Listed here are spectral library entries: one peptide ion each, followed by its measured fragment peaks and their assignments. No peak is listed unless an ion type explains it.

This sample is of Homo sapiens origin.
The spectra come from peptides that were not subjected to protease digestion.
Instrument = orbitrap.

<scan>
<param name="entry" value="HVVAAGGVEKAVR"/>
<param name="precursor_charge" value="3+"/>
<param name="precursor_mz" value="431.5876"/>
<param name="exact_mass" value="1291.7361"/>
<mass_to_charge>102.056 110.072 143.118 171.113 171.149 175.120 199.144 209.140 237.135 268.153 270.182 274.188 285.155 318.192 336.202 345.225 351.220 407.241 473.320 478.283 535.304 564.325 584.351 592.322 602.362 663.395 691.388 701.433 758.457 815.478 886.516 957.552 1056.618 1155.690</mass_to_charge>
<rel>0.13 0.83 0.13 0.18 0.13 0.34 0.10 0.71 0.46 0.08 0.06 0.06 0.07 0.09 0.09 0.37 0.07 0.13 0.46 0.08 0.07 0.09 0.30 0.57 0.71 0.09 0.16 0.07 0.22 0.84 0.95 1.00 0.72 0.18</rel>
<annotation>"imm E" "imm H" "int. VA-CO" "int. VA" "int. VV-CO" "y1" "int. VV" "a2" "b2" "b6²⁺" "int. VVA" "y2" "int. AGGV" "b3-H2O" "b3" "y3" "y6²⁺" "b4" "y4" "b5" "b6" "a7" "y5-H2O" "b7" "y5" "a8" "b8" "y6" "y7" "y8" "y9" "y10" "y11" "y12"</annotation>
</scan>
P(correct): 99%

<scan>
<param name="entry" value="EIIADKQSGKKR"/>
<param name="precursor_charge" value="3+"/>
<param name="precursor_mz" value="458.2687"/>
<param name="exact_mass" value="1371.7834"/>
<mass_to_charge>102.056 157.134 175.119 185.129 215.139 243.135 244.130 288.186 300.156 303.214 338.207 352.213 443.224 465.264 488.332 500.782 575.363 686.403 703.422 814.490 831.518 946.541 1017.589 1112.647 1130.665 1243.742</mass_to_charge>
<rel>0.02 0.02 0.06 0.02 0.27 0.06 0.02 0.01 0.01 0.01 0.03 0.01 0.01 0.01 0.04 0.02 0.12 0.02 0.14 0.03 0.27 0.28 0.92 0.05 1.00 0.02</rel>
<annotation>"a1" "int. IA-CO" "y1" "int. IA" "a2" "b2" "int. DK" "y5²⁺" "int. IAD" "y2" "b3-H2O" "y6²⁺" "int. ADKQ" "y8-NH3²⁺" "y4" "y9-NH3²⁺" "y5" "y6-NH3" "y6" "y7-NH3" "y7" "y8" "y9" "y10-H2O" "y10" "y11"</annotation>
</scan>
P(correct): 99%

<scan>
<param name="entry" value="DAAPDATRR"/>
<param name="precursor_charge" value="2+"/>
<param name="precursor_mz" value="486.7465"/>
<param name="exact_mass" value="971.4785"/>
<mass_to_charge>70.063 74.061 112.087 159.077 175.119 187.072 213.088 258.109 385.204 477.743 503.308 541.273 601.307 697.377 698.360 715.385 786.426 798.375 857.459 972.487</mass_to_charge>
<rel>0.02 0.01 0.02 0.03 0.11 0.13 0.02 0.02 0.01 0.03 0.17 0.02 0.02 0.02 0.17 0.35 0.11 0.02 0.39 1.00</rel>
<annotation>"imm P" "imm T" "imm R-NH3" "a2" "y1" "b2" "int. PD" "b3" "y7-NH3²⁺" "p-H2O²⁺" "y4" "int. PDATR" "y5-NH3" "y6-H2O" "y6-NH3" "y6" "y7" "b8" "y8" "p"</annotation>
</scan>
P(correct): 99%

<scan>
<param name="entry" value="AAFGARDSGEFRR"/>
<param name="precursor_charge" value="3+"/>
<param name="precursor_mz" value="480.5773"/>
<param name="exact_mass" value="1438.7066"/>
<mass_to_charge>88.040 112.087 115.087 120.081 143.082 175.119 239.649 376.196 433.221 567.277 676.331 689.337 1150.563 1280.616 1297.636 1368.674</mass_to_charge>
<rel>0.61 0.14 0.64 0.80 0.27 0.74 0.55 0.73 0.30 0.57 0.21 0.20 0.34 1.00 0.71 0.83</rel>
<annotation>"imm D" "imm R-NH3" "a2" "imm F" "b2" "y1" "y3²⁺" "y6²⁺" "y11³⁺" "y10-NH3²⁺" "y12-NH3²⁺" "b7" "y10" "y11-NH3" "y11" "y12"</annotation>
</scan>
P(correct): 98%